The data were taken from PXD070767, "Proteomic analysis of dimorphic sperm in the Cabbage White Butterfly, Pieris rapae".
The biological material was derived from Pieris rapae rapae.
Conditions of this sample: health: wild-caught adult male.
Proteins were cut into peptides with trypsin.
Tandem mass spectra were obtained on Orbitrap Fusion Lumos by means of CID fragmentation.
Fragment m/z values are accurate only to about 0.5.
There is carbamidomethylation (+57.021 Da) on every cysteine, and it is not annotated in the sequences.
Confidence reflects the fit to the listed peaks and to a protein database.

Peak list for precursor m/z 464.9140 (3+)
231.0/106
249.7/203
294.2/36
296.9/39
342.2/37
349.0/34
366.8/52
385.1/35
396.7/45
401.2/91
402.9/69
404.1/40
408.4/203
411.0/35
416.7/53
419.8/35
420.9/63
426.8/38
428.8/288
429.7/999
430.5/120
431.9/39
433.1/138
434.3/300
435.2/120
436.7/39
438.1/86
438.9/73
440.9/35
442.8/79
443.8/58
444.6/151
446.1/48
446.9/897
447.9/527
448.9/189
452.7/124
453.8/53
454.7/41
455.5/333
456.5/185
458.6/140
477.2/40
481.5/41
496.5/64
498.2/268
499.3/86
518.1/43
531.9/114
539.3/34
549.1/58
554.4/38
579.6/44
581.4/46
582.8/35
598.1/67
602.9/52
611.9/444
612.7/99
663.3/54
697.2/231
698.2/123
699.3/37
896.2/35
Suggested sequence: GLCTGDKYPILR (98%)
Mods: only the fixed ones; Chemical formula: C61H101N17O18S; Monoisotopic mass: 1391.7231 Da; Mass error: -2.1 ppm; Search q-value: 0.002; Residues whose order the peaks leave open: G1-L2, T4-G5, D6-K7, I10-R12
Peaks accounted for: 401.2 is y3; 498.2 is y4; 249.7 is y4(2+); 452.7 is y7(2+); 531.9 is y9(2+); 611.9 is y10(2+); 408.4 is y10(3+); 366.8 is b7(2+); 499.3 is y4+i